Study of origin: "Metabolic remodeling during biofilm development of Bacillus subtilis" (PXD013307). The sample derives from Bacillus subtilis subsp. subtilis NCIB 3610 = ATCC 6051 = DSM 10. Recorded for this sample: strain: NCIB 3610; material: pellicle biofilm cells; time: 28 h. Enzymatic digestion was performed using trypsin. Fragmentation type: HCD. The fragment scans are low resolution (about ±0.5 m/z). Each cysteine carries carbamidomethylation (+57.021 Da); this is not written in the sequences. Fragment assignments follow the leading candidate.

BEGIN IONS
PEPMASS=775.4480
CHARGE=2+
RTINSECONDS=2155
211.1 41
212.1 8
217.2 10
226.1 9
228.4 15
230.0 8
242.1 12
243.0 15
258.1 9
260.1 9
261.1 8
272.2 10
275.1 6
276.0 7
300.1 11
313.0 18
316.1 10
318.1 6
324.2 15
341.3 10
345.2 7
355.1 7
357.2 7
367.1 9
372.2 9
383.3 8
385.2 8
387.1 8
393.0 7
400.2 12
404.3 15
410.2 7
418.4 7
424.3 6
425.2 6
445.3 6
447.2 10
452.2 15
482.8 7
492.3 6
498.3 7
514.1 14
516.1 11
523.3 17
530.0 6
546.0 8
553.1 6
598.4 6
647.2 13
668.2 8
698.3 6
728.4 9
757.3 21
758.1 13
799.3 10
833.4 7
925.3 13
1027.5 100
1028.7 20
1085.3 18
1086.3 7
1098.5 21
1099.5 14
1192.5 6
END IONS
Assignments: 272.2 (y_2), 400.2 (y_3), 728.4 (y_7), 799.3 (y_8), 1027.5 (y_10), 1098.5 (y_11), 211.1 (b_2), 324.2 (b_3), 452.2 (b_4), 523.3 (b_5), 424.3 (a_4), 1099.5 (y_11 M+1)
Candidate: PIIQAPMAGGITKPR (very strong)
Modifications: none | Molecular formula: C69H120N20O18S | Calculated mass: 1548.8810 Da | Share of listed intensity explained: 35% | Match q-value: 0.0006 | Source protein: Probable nitronate monooxygenase (yrpB, O05413) | Position in protein: 13-27 | Neutral mass: 1548.881 Da | Order taken from the database: P1-I2, P6-M7, G9-T12, P14-R15